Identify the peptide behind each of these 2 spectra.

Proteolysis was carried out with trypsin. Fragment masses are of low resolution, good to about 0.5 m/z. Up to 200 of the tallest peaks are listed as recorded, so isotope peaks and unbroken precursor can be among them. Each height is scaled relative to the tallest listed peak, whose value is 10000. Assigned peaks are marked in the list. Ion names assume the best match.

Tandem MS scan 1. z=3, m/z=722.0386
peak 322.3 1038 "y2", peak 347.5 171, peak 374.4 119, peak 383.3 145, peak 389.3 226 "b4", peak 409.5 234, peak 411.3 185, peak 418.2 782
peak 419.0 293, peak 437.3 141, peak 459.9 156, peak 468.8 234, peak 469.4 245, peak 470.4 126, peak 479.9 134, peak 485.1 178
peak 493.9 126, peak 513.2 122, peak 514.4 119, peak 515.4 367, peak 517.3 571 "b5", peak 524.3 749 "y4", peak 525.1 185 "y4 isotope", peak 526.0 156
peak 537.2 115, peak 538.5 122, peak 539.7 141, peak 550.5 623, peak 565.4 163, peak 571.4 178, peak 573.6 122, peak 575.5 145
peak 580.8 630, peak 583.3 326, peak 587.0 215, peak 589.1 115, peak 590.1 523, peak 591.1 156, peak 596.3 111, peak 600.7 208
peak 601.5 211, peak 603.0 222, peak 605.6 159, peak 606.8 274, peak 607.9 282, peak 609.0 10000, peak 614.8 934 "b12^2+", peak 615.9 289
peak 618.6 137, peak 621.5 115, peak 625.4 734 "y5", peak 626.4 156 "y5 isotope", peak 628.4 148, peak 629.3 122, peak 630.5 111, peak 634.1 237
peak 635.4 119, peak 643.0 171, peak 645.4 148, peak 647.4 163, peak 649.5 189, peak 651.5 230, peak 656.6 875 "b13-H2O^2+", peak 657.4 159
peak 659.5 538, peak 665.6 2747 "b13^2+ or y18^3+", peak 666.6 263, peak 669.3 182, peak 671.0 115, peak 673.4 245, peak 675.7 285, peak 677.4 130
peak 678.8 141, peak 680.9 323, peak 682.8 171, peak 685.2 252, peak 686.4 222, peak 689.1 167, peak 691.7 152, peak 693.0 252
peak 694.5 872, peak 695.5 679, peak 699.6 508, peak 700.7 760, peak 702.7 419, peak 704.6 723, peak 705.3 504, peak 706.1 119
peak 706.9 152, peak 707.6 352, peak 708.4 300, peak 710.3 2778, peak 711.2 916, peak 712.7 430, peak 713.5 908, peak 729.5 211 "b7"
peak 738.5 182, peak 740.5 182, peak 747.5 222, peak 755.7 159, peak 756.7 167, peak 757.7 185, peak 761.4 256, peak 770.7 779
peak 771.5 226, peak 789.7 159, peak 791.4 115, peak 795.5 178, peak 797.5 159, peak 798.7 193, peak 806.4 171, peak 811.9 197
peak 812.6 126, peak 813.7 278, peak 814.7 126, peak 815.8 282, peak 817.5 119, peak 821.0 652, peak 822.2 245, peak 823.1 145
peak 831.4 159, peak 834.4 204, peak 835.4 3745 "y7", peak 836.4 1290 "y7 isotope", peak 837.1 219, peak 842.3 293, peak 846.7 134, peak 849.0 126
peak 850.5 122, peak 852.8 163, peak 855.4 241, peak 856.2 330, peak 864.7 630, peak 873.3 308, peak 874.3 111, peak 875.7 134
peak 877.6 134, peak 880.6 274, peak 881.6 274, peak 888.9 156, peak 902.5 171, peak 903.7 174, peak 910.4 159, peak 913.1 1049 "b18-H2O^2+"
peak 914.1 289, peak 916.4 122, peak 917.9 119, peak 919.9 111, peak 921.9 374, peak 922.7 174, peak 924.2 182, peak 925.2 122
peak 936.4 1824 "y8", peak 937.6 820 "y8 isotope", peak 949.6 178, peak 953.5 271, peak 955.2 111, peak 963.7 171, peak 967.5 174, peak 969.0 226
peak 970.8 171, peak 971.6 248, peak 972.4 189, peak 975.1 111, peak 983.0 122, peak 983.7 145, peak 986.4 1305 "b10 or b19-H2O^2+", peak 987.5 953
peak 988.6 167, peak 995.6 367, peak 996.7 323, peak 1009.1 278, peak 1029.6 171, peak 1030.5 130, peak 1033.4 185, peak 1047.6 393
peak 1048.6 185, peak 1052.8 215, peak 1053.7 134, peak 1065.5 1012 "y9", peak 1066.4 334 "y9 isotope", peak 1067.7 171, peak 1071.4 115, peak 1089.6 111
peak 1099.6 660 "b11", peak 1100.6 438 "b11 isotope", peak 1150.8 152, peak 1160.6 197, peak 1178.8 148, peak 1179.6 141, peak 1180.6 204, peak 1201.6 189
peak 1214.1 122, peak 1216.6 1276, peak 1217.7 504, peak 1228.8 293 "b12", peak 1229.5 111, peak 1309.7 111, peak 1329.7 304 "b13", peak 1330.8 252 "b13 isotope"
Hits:
1. GLM[Oxidation]AKPDGSIIETPITSN[Deamidated]FR | firm
Error: +2.7 ppm

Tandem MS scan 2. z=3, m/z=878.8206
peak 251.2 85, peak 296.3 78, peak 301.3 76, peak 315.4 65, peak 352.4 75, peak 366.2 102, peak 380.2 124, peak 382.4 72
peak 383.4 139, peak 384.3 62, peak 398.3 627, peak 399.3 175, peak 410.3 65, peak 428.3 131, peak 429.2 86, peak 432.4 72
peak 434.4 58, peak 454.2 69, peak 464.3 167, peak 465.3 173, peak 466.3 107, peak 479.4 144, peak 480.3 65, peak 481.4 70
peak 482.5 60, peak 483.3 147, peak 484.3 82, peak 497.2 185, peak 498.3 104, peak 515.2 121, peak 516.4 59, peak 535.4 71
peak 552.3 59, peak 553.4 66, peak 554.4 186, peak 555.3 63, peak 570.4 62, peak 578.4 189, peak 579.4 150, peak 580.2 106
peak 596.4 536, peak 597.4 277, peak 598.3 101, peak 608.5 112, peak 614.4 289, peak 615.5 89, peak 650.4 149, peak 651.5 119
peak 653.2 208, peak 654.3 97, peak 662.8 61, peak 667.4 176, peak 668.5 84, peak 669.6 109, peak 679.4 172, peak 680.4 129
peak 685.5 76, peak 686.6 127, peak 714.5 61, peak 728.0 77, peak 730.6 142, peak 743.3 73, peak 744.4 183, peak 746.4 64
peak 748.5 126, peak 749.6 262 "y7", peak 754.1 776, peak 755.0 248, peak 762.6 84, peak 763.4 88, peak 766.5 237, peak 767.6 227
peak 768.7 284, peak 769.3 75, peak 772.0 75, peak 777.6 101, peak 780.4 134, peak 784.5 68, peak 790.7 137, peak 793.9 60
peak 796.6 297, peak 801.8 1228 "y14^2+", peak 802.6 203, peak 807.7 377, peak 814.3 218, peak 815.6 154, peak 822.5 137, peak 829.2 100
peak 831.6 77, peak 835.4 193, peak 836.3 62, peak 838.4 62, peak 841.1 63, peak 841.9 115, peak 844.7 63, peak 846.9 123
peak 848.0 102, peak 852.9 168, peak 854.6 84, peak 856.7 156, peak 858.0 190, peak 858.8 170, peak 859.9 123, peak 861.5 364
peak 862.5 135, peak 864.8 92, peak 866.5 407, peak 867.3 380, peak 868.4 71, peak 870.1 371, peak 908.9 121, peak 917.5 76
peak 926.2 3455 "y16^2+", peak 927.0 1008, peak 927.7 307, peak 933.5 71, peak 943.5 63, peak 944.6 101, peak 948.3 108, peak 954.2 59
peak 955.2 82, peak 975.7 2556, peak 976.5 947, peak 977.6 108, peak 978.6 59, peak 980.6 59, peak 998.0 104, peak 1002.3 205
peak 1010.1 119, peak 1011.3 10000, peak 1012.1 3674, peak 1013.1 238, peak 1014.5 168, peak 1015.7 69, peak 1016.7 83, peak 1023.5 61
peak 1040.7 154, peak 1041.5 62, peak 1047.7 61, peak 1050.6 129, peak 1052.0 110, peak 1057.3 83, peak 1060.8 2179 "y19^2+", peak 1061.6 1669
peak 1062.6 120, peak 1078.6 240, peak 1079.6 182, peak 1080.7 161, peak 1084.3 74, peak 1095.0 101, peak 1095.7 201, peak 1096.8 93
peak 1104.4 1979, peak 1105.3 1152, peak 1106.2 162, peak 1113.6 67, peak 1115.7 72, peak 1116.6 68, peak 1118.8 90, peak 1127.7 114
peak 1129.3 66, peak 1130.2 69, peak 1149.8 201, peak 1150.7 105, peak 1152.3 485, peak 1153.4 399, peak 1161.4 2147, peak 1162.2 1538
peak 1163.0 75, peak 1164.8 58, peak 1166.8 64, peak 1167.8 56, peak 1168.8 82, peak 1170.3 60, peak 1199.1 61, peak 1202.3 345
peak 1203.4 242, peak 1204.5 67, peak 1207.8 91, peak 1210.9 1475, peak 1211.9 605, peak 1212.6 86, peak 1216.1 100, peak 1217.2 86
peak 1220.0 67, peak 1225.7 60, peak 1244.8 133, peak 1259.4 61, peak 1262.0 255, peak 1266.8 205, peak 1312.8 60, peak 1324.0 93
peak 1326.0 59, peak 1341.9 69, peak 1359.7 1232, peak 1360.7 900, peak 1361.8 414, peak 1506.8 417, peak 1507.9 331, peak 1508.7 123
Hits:
1. VVEIAPATHLDPQLRSRLTSDSVK via the M+2 peak | good